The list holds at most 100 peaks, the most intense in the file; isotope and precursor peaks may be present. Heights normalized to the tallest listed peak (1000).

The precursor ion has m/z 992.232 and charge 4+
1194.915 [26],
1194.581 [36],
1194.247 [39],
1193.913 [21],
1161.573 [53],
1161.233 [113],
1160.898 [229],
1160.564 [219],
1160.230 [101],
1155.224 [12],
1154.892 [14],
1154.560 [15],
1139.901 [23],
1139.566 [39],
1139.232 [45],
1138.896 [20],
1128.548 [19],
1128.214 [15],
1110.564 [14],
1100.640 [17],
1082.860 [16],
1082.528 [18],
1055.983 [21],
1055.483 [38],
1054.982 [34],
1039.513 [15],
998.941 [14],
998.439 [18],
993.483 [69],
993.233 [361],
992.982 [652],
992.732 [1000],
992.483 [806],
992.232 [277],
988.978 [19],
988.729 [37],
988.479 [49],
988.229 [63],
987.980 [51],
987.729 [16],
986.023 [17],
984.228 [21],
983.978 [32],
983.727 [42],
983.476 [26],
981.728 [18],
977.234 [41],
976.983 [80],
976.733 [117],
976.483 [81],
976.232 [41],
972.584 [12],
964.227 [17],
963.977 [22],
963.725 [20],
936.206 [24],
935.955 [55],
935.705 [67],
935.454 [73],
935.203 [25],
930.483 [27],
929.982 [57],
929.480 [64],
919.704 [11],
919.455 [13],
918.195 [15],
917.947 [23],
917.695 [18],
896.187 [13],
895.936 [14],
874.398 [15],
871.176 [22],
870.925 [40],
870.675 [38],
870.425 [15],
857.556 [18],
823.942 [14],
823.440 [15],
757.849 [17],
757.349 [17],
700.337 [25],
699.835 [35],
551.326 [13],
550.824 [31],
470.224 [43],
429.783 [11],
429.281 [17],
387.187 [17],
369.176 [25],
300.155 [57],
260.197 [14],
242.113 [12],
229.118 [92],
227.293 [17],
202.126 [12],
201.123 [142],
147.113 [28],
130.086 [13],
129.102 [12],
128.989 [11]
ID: DIASTPHELYRN(deam)DYATM(ox)LPDSTEIDQDTINRIIK (almost certain, 98%)
Bonds covered: 15 of 33; Protein match: Collagen alpha-2(VI) chain (COL6A2, P12110); Location: 203-236; Taxon: Homo sapiens; Precursor neutral mass: 3964.899 Da
Marked peaks: 992.732 precursor++++ iso2 | 992.483 precursor++++ iso1 | 992.982 precursor++++ iso3 | 992.232 precursor++++ | 1160.898 y29+++ iso2 | 1160.564 y29+++ iso1 | 201.123 a2 | 976.733 precursor-CH4SO++++ iso2 | 1161.233 y29+++ iso3 | 1160.230 y29+++ | 229.118 b2 | 976.483 precursor-CH4SO++++ iso1 | 976.983 precursor-CH4SO++++ iso3 | 935.454 y32++++ iso1 | 935.705 y32++++ iso2 | 929.480 y16++ | 988.229 precursor-NH3++++ iso1 | 300.155 b3 | 929.982 y16++ iso1 | 935.955 y32++++ iso3 | 987.980 precursor-NH3++++ | 988.479 precursor-NH3++++ iso2 | 470.224 b5-H2O | 976.232 precursor-CH4SO++++ | 1194.247 y30+++ iso1 | 1055.483 b18++ iso1 | 988.729 precursor-NH3++++ iso3 | 1194.581 y30+++ iso2 | 699.835 b12++ | 1054.982 b18++ | 550.824 y9++ | 147.113 y1 | 930.483 y16++ iso2 | 1194.915 y30+++ iso3 | 369.176 b4-H2O | 935.203 y32++++ | 700.337 b12++ iso1 | 1193.913 y30+++ | 1055.983 b18++ iso2 | 857.556 y7 | 998.439 b17++ | 757.349 b13++ | 1100.640 y9 | 429.281 y7++ | 387.187 b4 | 757.849 b13++ iso1 | 986.023 y17++ | 987.729 precursor-H2O++++ | 823.440 y14++ | 874.398 b15++ | 260.197 y2 | 998.941 b17++ iso1 | 823.942 y14++ iso1 | 551.326 y9++ iso1 | 130.086 y1-NH3 | 202.126 a2 iso1 | 972.584 y8 | 129.102 y1-H2O | 429.783 y7++ iso1

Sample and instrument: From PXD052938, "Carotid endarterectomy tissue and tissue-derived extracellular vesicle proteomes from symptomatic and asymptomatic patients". The sample derives from Homo sapiens. Digested with trypsin. Spectra from Orbitrap Exploris 480, fragmentation method HCD.